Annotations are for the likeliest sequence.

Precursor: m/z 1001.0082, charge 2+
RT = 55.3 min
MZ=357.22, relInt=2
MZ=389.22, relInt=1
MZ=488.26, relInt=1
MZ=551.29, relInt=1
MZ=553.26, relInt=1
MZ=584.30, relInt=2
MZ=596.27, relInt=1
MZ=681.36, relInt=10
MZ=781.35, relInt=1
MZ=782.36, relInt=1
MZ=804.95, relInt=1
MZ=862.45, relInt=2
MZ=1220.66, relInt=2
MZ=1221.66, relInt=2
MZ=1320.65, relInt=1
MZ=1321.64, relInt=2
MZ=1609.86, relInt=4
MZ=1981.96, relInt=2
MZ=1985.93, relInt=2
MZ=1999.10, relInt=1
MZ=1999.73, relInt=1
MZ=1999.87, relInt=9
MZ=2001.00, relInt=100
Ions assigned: [(584.30, "y5"), (681.36, "y6"), (781.35, "b6"), (862.45, "y15^2"), (1220.66, "y11"), (1221.66, "y11 13C"), (1320.65, "b11"), (2001.00, "prec")]
Possible identities:
1. NYDPYKPLDITPPPDQK: probable
Mods: none; Calculated mass: 1999.9891 Da; Intensity explained: 79%; Bond coverage: 4 of 16; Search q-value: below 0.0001; Protein match: Protein mono-ADP-ribosyltransferase PARP4 (PARP4, Q9UKK3); Organism: Homo sapiens; Stretches of unproven order: N1-Y2, D3-K6, P7-T11, P13-K17

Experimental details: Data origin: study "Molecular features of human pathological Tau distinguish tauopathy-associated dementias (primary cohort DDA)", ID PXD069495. The material is from Homo sapiens. Experimental condition: material: cerebral cortex; clinical group: chronic traumatic encephalopathy; extract: sarkosyl-insoluble fraction. Proteins were cut into peptides with trypsin. The spectra were recorded on timsTOF Pro.